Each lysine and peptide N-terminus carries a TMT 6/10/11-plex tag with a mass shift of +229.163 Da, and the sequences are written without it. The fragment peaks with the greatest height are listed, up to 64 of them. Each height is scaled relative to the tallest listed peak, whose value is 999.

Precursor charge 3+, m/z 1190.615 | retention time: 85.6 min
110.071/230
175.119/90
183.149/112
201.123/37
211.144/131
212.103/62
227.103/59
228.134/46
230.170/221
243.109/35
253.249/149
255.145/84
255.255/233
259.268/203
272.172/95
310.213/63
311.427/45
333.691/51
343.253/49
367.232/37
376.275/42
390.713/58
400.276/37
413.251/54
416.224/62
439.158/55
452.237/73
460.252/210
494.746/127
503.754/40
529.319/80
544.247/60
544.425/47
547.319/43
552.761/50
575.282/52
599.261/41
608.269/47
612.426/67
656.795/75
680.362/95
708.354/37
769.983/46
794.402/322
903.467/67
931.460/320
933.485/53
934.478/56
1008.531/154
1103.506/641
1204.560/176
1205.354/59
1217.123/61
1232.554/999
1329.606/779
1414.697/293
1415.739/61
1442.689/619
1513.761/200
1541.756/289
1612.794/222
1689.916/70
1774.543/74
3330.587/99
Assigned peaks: 110.07 = imm H; 175.12 = y_1; 183.15 = int. PL-28; 201.12 = int. IS; 211.14 = int. PL; 227.10 = int. EP; 228.13 = int. NI; 230.17 = tag ion; 243.11 = int. NQ; 255.15 = y_2-17; 272.17 = y_2; 310.21 = int. PLV; 439.16 = int. HGDE; 460.25 = y_4; 494.75 = b_6(2+); 575.28 = y_5; 608.27 = b_8-17(2+); 656.80 = b_9-17(2+); 680.36 = b_3; 794.40 = b_4; 903.47 = a_5; 931.46 = b_5; 1103.51 = b_7; 1204.56 = a_8; 1232.55 = b_8; 1329.61 = b_9; 1414.70 = a_10; 1442.69 = b_10; 1513.76 = a_11; 1541.76 = b_11; 1612.79 = b_12
Peptide: WTYNHGDEPLVAISLLDTSNIANQLDSTPR
ID confidence: 90%
Not ruled out: none close
Monoisotopic mass: 3568.8001 Da; Explained intensity: 74%; Bond coverage: 14 of 29; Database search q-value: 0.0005; Measured neutral mass: 3568.823 Da; Stretches of unproven order: W1-Y3, I13-L25, S27-T28

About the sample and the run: Organism(s): Lathyrus oleraceus subsp. oleraceus. Protein digestion was performed with trypsin. Spectrometer: Q Exactive.